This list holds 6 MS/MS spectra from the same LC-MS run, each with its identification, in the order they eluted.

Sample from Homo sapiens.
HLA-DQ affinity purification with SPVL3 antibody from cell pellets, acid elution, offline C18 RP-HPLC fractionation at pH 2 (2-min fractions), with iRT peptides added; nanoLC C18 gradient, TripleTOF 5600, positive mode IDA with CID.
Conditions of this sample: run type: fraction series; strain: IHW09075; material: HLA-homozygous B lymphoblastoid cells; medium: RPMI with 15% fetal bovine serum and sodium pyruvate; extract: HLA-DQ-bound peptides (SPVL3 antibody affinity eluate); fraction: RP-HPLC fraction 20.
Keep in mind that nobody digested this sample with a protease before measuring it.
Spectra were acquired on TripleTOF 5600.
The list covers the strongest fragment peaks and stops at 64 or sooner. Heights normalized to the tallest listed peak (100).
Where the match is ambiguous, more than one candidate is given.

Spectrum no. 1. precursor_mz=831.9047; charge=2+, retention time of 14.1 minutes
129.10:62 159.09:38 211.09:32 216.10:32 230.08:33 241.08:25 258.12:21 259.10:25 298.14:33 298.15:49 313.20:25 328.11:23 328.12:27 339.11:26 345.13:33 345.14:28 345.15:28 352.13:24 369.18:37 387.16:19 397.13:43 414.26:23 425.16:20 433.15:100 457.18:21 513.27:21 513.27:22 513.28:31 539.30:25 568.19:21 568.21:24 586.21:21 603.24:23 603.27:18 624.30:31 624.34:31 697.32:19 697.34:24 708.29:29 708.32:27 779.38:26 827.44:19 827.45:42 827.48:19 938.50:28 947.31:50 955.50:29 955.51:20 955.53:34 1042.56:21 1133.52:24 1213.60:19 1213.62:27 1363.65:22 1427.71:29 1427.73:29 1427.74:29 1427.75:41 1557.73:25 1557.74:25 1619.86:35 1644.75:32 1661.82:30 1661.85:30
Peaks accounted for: y(7) at 708.29, b(3) at 414.26, b(7) at 827.44, b(8) at 955.50, b(9) at 1042.56, b(11) at 1213.60, b(14) at 1557.73, b(14)++ at 779.38, y(3)-H2O at 345.14, y(4)-NH3 at 433.15, y(6)-H2O at 603.24, b(2)-NH3 at 298.15, b(6)-NH3 at 697.34, b(8)-NH3 at 938.50, b(9)-NH3++ at 513.27, a(1) at 159.09, int(ALQ) at 313.20
Likeliest peptide: WKVDNALQSGNSQES
Est. probability: 90%

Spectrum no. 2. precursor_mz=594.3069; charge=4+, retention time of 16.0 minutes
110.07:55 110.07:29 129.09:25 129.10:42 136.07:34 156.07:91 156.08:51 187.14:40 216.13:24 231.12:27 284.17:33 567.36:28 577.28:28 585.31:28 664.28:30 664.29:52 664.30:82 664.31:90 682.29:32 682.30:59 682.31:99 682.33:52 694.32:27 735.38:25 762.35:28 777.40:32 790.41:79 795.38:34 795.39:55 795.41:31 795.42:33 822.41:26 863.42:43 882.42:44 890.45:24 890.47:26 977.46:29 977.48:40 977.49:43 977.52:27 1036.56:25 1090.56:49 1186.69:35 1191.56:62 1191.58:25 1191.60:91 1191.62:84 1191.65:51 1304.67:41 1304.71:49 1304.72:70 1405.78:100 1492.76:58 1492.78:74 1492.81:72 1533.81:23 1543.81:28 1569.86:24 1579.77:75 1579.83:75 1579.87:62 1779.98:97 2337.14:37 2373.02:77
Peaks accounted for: y(1) at 156.08, y(2) at 284.17, y(6) at 762.35, y(7) at 890.45, y(8) at 977.46, y(9) at 1090.56, y(10) at 1191.60, y(11) at 1304.67, y(12) at 1405.78, y(13) at 1492.76, y(14) at 1579.77, y(14)++ at 790.41, y(16) at 1779.98, b(6) at 682.30, b(7) at 795.38, b(8) at 882.42, b(5)-H2O at 577.28, b(6)-H2O at 664.30, b(7)-H2O at 777.40, a(2) at 216.13, Imm-H at 110.07
Likeliest peptide: KDSTYSLSSTLTLSKADYEKH
Est. probability: 99%

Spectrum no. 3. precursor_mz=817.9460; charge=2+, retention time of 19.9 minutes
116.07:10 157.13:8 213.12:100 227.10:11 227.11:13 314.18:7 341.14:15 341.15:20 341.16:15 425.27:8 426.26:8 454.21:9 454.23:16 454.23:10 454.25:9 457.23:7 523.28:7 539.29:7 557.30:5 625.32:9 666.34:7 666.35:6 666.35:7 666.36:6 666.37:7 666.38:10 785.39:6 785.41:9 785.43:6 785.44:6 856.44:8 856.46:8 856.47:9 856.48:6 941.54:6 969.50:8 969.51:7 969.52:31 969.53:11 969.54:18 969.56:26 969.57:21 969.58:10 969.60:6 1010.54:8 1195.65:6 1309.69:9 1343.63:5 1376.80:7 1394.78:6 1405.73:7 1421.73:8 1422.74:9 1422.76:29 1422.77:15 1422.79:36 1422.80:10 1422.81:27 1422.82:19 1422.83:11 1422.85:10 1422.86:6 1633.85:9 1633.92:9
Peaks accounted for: y(1) at 116.07, y(2) at 213.12, y(6) at 666.35, b(3) at 314.18, b(7) at 785.41, b(8) at 856.44, b(9) at 969.52, b(11) at 1195.65, b(12) at 1309.69, b(13) at 1422.74, b(13)-NH3 at 1405.73, a(2) at 157.13, int(PEN) at 341.14, int(IPEN) at 454.23
Likeliest peptide: IAEVEKDAIPENLPP
Est. probability: 99%

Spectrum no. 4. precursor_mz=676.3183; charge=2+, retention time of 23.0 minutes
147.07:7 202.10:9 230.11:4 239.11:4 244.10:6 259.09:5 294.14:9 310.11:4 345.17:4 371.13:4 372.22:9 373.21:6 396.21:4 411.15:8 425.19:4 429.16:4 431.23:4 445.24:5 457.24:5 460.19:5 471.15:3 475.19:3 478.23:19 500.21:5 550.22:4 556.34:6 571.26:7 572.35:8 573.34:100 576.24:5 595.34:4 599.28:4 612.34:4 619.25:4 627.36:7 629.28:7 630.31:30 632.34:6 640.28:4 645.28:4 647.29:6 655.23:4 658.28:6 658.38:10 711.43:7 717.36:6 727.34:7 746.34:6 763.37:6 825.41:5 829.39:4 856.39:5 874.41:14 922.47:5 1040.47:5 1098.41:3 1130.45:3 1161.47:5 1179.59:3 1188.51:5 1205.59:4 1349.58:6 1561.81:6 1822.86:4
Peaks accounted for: y(1) at 147.07, y(2) at 294.14, y(4) at 478.23, b(4) at 475.19, b(5) at 576.24, b(6) at 647.29, b(7) at 746.34, b(8) at 874.41, b(11) at 1205.59, b(6)-H2O at 629.28, b(8)-H2O at 856.39, b(10)-H2O at 1040.47, b(11)-NH3 at 1188.51
Likeliest peptide: FPDDTAVQPSFQ
Est. probability: 99%

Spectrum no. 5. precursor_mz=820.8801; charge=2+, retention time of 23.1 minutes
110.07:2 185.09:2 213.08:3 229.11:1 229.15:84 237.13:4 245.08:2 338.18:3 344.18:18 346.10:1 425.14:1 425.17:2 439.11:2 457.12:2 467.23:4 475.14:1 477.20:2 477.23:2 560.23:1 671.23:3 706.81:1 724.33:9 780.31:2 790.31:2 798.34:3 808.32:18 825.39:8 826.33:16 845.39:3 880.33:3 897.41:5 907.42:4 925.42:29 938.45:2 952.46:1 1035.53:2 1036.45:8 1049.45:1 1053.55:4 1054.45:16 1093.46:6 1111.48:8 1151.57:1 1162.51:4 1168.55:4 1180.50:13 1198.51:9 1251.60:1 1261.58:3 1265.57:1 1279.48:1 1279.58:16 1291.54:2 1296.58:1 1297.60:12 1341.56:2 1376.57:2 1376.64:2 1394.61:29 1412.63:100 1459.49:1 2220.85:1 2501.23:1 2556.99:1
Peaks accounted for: y(2) at 229.15, y(3) at 344.18, y(9) at 952.46, y(10) at 1053.55, b(2) at 245.08, b(4) at 475.14, b(7) at 826.33, b(8) at 925.42, b(9) at 1054.45, b(10) at 1111.48, b(11) at 1198.51, b(12) at 1297.60, b(13) at 1412.63, b(13)++ at 706.81, y(10)-H2O at 1035.53, b(4)-H2O at 457.12, b(6)-H2O at 671.23, b(7)-H2O at 808.32, b(8)-H2O at 907.42, b(9)-H2O at 1036.45, b(10)-H2O at 1093.46, b(11)-H2O at 1180.50, b(12)-H2O at 1279.58, b(13)-H2O at 1394.61, a(7) at 798.34, a(8) at 897.41, int(THV) at 338.18, int(DDD) at 346.10, int(DITH) at 467.23, Imm-H at 110.07
Likeliest peptide: EDDDITHVEGSVDPI
Est. probability: 99%

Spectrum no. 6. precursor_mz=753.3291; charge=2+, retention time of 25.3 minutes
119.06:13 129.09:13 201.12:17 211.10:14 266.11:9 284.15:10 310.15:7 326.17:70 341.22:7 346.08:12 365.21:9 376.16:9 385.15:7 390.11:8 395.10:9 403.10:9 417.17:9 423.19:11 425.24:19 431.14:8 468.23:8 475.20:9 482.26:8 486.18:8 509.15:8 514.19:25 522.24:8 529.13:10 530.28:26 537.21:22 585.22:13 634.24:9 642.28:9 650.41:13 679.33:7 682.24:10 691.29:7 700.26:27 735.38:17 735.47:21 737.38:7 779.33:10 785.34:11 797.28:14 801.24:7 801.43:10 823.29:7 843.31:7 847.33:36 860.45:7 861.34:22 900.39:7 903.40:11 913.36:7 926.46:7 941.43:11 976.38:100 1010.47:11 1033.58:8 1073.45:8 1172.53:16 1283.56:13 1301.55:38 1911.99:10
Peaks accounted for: b(5) at 514.19, b(7) at 700.26, b(8) at 847.33, b(9) at 976.38, b(12) at 1301.55
Likeliest peptide: DPADDDAFEPVEVS
Est. probability: 90%